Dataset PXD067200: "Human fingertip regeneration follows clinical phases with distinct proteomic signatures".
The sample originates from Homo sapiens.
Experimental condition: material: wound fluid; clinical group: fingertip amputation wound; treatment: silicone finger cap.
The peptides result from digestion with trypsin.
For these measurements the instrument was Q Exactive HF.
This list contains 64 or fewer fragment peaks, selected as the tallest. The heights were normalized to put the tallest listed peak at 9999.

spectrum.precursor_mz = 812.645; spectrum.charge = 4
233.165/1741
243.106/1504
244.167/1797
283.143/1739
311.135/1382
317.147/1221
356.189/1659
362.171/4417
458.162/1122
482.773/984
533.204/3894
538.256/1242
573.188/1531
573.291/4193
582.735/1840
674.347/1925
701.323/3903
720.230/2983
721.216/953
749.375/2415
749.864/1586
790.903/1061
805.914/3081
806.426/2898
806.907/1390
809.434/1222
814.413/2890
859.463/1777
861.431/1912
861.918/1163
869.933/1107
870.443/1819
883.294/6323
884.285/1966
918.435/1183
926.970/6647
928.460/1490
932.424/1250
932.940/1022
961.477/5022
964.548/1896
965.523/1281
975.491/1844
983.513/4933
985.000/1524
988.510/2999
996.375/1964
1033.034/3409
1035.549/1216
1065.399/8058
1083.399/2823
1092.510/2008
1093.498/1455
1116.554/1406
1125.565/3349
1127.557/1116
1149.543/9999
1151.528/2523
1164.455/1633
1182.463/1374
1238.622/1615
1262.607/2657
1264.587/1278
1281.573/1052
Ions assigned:
- b9-H2O, 1065.399
- b7, 883.294
- y5, 573.291
- b6, 720.230
- y13^2, 806.426
- b9, 1083.399
- b8, 996.375
- y6, 674.347
- y14-H2O^2, 861.431
- y16-NH3^2, 975.491
- y14^2, 870.443
- internal-LNQ, 356.189
- b10-H2O, 1164.455
- y12^2, 749.864
- b10, 1182.463
- y14-NH3^2, 861.918
- b11, 1281.573
Putative IDs:
#1 M(+15.99)PC(+57.02)AEDYLSVVLNQLC(+57.02)VLHEK(+58.01)TPVSDR [35%]
Neutral mass: 3246.551 Da